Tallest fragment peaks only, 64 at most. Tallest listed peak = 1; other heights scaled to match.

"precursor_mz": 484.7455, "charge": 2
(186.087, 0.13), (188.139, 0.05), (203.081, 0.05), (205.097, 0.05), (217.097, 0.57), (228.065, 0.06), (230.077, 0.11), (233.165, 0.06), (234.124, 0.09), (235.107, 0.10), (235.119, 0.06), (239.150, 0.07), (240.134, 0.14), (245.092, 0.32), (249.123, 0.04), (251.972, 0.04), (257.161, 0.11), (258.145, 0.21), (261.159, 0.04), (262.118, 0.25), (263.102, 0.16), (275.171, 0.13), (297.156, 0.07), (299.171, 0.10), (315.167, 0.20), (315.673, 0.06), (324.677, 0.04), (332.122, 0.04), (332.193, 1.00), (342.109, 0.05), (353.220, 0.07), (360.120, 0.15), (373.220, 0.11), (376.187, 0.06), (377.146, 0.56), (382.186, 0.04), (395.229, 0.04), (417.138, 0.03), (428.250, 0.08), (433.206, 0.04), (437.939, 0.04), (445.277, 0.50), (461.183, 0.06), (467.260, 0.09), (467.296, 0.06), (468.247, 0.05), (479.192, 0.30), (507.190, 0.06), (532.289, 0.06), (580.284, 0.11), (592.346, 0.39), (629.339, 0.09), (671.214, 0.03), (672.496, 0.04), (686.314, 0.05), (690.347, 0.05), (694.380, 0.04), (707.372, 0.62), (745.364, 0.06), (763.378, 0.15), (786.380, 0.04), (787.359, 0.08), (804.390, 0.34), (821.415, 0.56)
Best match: FNDFIGQK (very strong)
Formula: C45H65N11O13
Calculated mass: 967.4763 Da
Precursor mass error: +0.1 ppm
Intensity explained: 68%
Backbone bonds with an ion: 6 of 7
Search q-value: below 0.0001
From protein: 6,7-dimethyl-8-ribityllumazine synthase (ribH, Q8KAW4)
Location: 24-31
Organism: Chlorobaculum tepidum
Precursor neutral mass: 967.476 Da
Matched peaks:
(186.087, 0.13) int GQ, (188.139, 0.05) unassigned, (203.081, 0.05) unassigned, (205.097, 0.05) unassigned, (217.097, 0.57) unassigned, (228.065, 0.06) unassigned, (230.077, 0.11) int ND, (233.165, 0.06) int FI-CO, (234.124, 0.09) a2, (235.107, 0.10) int DF-CO, (235.119, 0.06) unassigned, (239.150, 0.07) unassigned, (240.134, 0.14) unassigned, (245.092, 0.32) b2-NH3, (249.123, 0.04) unassigned, (251.972, 0.04) unassigned, (257.161, 0.11) y2-H2O, (258.145, 0.21) y2-NH3, (261.159, 0.04) int FI, (262.118, 0.25) b2, (263.102, 0.16) int DF, (275.171, 0.13) y2, (297.156, 0.07) unassigned, (299.171, 0.10) int IGQ, (315.167, 0.20) y3-NH3, (315.673, 0.06) unassigned, (324.677, 0.04) unassigned, (332.122, 0.04) unassigned, (332.193, 1.00) y3, (342.109, 0.05) unassigned, (353.220, 0.07) unassigned, (360.120, 0.15) b3-NH3, (373.220, 0.11) unassigned, (376.187, 0.06) int DFI, (377.146, 0.56) b3, (382.186, 0.04) unassigned, (395.229, 0.04) unassigned, (417.138, 0.03) unassigned, (428.250, 0.08) y4-NH3, (433.206, 0.04) int DFIG, (437.939, 0.04) unassigned, (445.277, 0.50) y4, (461.183, 0.06) unassigned, (467.260, 0.09) unassigned, (467.296, 0.06) unassigned, (468.247, 0.05) unassigned, (479.192, 0.30) unassigned, (507.190, 0.06) b4-NH3, (532.289, 0.06) unassigned, (580.284, 0.11) unassigned, (592.346, 0.39) y5, (629.339, 0.09) unassigned, (671.214, 0.03) unassigned, (672.496, 0.04) unassigned, (686.314, 0.05) unassigned, (690.347, 0.05) y6-NH3, (694.380, 0.04) unassigned, (707.372, 0.62) y6, (745.364, 0.06) unassigned, (763.378, 0.15) unassigned, (786.380, 0.04) unassigned, (787.359, 0.08) unassigned, (804.390, 0.34) y7-NH3, (821.415, 0.56) y7

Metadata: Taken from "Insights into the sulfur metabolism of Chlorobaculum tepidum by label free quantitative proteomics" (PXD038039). Source organism: Chlorobaculum tepidum TLS. Peptides were generated by digestion with trypsin. Ion dissociation was performed by HCD.